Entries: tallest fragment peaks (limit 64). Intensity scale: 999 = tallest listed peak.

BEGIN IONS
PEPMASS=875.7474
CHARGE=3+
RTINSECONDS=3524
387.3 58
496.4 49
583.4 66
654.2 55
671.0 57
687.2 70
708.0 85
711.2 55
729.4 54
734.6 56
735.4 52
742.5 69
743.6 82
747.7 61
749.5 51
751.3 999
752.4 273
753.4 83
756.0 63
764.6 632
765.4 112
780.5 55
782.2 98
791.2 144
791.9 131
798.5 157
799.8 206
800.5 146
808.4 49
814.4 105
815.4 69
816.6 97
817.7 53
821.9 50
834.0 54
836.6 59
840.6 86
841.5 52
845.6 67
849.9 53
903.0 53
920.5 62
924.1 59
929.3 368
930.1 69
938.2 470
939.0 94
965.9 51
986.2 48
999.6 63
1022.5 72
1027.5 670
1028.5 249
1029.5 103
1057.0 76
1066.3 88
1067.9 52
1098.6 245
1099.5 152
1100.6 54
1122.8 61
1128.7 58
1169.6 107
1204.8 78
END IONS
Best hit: AYHEQLSVAEITNAAFEPASMM(+15.99)AK
Certainty: 0.50
Lower-ranked matches: AYHEQLSVAEITNAAFEPASM(+15.99)MAK [0.50]
The site of the modification is ambiguous.
Ion assignments (top candidate):
| m/z | ion |
|---|---|
| 751.3 | y7 |
| 1027.5 | y9 |
| 764.6 | b14^2 |
| 938.2 | b17^2 |
| 929.3 | b17-18^2 |
| 752.4 | y7 M+1 |
| 1028.5 | y9 M+1 |
| 1098.6 | y10 |
| 799.8 | b15^2 |
| 1099.5 | y10 M+1 |
| 791.2 | b15-18^2 |
| 1169.6 | y11 |
| 814.4 | y15^2 |
| 840.6 | y16-18^2 |
| 1204.8 | b22^2 |
| 742.5 | b6 |
| 583.4 | y5 |
| 999.6 | b9 |
| 1128.7 | b10 |
| 654.2 | y6 |
| 749.5 | y14^2 |
| 496.4 | y4 |

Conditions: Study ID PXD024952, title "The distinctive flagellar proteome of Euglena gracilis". Species: Euglena gracilis. Proteins were subjected to digestion with trypsin. Instrument used: LTQ Orbitrap Velos. Fragmentation used: CID. MS2 resolution: low (0.5 m/z tolerance).